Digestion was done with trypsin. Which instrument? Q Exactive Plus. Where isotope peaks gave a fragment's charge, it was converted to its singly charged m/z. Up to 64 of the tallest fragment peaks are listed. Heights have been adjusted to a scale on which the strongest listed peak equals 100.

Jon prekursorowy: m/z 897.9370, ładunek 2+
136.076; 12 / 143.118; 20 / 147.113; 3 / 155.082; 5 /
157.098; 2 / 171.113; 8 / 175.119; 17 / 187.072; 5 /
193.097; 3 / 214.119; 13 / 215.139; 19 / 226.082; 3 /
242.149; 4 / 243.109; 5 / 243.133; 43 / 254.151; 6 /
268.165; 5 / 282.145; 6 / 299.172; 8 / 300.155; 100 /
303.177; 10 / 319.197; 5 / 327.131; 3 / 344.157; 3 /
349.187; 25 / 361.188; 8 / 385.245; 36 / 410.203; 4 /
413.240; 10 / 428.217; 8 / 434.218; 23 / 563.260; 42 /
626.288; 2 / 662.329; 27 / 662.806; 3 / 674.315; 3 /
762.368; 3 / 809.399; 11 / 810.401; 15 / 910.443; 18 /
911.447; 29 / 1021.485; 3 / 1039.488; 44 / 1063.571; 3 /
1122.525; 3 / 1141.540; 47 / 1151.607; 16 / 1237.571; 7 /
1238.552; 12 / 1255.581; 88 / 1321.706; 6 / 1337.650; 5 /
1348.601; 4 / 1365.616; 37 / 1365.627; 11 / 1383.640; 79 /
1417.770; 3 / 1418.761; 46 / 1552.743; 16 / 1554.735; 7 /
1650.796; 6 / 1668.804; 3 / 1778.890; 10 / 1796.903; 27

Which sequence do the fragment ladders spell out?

The precursor's neutral mass is 1793.859 Da, given m/z 897.9370 and charge 2+.

Series: y; read from: C-terminus; start: water plus a proton (19.018):
y1 175.119: +156.101 = R
y2 303.177: +128.058 = Q
y3 434.218: +131.041 = M
y4 563.260: +129.042 = E
y5 662.329: +99.069 = V
y6 809.399: +147.070 = F
y7 910.443: +101.044 = T
y8 1039.488: +129.045 = E
y ion 1552.743: +513.255 = residues left unassigned
Subtracting the last y ion from MH+: 242.12 = a mass that would fit E + L/I, or K + N

Take a proton (1.007) as the start and read the b series from the N-terminus:
b2 243.133: +242.126 = a mass that would fit E + L/I, or K + N
b3 300.155: +57.022 = G
b4 413.240: +113.085 = L/I

Joining the ladders at b 413.240 and y 1039.488: 343.15 = residues left unassigned

Combined: [242.126]GL[343.15]ETFVEMQR. These steps give only the mass of each gap. L = Leu or Ile.

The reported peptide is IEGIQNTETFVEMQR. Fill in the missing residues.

IE accounts for the 242.126 gap (calc. 242.127).
QNT accounts for the 343.15 gap (calc. 343.149).
Total: 1793.862 Da calculated, 1793.859 Da from the precursor.

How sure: 99%
Labelled peaks:
ion	m/z
b(3)	300.155
y(8)	1039.488
b(2)	243.133
y(4)	563.260
y(11)-NH3	1365.616
a(4)	385.245
y(5)	662.329
y(3)	434.218
int(GI-CO)	143.118
a(2)	215.139
y(7)	910.443
y(1)	175.119
y(13)	1552.743
y(6)	809.399
y(2)	303.177
b(4)	413.240
int(EGIQ)	428.217
int(GIQ)	299.172
int(GI)	171.113
b(3)-H2O	282.145
int(EG)	187.072
int(QN)	243.109
int(IQ)	242.149
y(9)-H2O	1122.525
int(QNT)	344.157
y(8)-H2O	1021.485